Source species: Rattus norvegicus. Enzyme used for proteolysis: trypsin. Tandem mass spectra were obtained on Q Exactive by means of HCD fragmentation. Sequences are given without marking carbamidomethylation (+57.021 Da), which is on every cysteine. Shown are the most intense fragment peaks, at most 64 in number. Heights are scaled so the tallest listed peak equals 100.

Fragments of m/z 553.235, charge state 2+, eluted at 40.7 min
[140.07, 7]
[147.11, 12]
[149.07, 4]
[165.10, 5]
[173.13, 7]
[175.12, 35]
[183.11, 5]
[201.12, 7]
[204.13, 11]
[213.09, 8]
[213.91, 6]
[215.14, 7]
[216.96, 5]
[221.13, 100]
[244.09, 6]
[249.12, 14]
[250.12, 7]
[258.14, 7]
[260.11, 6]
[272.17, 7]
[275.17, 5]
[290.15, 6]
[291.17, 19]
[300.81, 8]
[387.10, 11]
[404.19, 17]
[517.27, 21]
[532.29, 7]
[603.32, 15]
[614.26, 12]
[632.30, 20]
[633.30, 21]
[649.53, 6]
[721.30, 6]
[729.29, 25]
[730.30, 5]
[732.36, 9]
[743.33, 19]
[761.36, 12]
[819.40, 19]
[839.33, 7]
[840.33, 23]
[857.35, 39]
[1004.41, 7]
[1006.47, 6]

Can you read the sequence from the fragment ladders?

The neutral mass of the precursor (m/z 553.235, 2+) is 1104.455 Da.

With water plus a proton (19.018) as the starting point, the y ladder from the C-terminus reads:
y1 147.11: +128.09 = K
y2 204.13: +57.02 = G
y3 291.17: +87.04 = S
y5 614.26: +323.09 = perhaps C(+57.02) + Y (order unknown)
y6 729.29: +115.03 = D
y7 857.35: +128.06 = Q
y8 1004.41: +147.06 = F
Whole peptide (MH+) minus the last y ion: 101.05 = T

Reading, N- to C-terminus: TFQD[gap 323.09]SGK (unresolved stretches are given as masses).

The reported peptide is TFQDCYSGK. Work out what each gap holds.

- C[Carbamidomethyl]Y: calculated 323.094, observed 323.09
Total: 1104.455 Da calculated, 1104.455 Da from the precursor.

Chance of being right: 0.99
Fragment assignments: y1+ 147.11 | y2+ 204.13 | y3+ 291.17 | y5+ 614.26 | y6+ 729.29 | y7+ 857.35 | y8+ 1004.41 | b2+ 249.12 | y7-H2O+ 839.33 | y7-NH3+ 840.33 | a2+ 221.13 | int. QD 244.09
Apparently also in the isolation window: DGLSEAAAQSR/2 at m/z 552.77, with y1+ 175.12 | y5+ 532.29 | y6+ 603.32 | y7+ 732.36 | y8+ 819.40